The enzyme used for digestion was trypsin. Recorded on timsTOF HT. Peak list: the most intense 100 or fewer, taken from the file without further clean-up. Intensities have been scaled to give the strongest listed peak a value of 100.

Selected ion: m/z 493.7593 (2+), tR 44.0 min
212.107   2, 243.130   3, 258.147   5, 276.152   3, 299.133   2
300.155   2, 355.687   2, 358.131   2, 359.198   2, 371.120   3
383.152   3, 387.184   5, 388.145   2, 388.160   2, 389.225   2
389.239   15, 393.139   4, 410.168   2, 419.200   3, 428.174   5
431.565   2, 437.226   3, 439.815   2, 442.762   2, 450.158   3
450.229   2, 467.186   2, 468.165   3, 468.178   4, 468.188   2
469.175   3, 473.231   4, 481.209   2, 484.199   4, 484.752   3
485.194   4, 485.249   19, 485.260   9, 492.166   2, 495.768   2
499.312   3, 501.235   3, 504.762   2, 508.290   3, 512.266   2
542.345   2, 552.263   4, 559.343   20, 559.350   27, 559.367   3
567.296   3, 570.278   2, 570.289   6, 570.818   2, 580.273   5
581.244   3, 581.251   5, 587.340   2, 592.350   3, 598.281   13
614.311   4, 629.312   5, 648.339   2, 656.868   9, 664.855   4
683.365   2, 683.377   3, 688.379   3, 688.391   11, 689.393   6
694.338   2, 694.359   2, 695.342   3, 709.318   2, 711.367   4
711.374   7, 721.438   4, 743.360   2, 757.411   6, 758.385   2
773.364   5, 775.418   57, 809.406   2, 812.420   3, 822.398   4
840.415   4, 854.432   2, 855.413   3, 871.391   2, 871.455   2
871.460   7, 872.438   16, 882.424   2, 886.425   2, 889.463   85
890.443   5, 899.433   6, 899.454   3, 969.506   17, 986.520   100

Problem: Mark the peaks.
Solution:
ion	m/z
y2	276.152
y3	389.239
y5	559.343
y6	688.391
y7	775.418
y8	889.463
b2	212.107
b3	299.133
b4	428.174
b5	485.194
b6	598.281
b7	711.367
b8	840.415
y2-H2O	258.147
y7-H2O	757.411
y7-NH3	758.385
y8-H2O	871.455
y8-NH3	872.438
b4-H2O	410.168
b5-H2O	467.186
b5-NH3	468.178
b6-H2O	580.273
b6-NH3	581.251
b7-NH3	694.338
b8-H2O	822.398
a6	570.289
precursor-H2O++	484.752
precursor-NH3++	485.249
precursor	986.520
int EGI	300.155
int SEGI	387.184
int NSEG	388.145
y6 13C	689.393

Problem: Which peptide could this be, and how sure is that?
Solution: PNSEGILEK
Confidence in the match: 0.99

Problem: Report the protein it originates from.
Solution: T9SS C-terminal target domain-containing protein (D1632_11050, A0A3M7LD22), residues 80 to 88 (not unique: other genes encoding it, 1).

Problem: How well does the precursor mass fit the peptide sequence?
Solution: Expected m/z 493.7613; deviation -4.0 ppm.

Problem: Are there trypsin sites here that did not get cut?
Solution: Zero.

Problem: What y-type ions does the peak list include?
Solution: y2, y3, y5, y6, y7 and y8.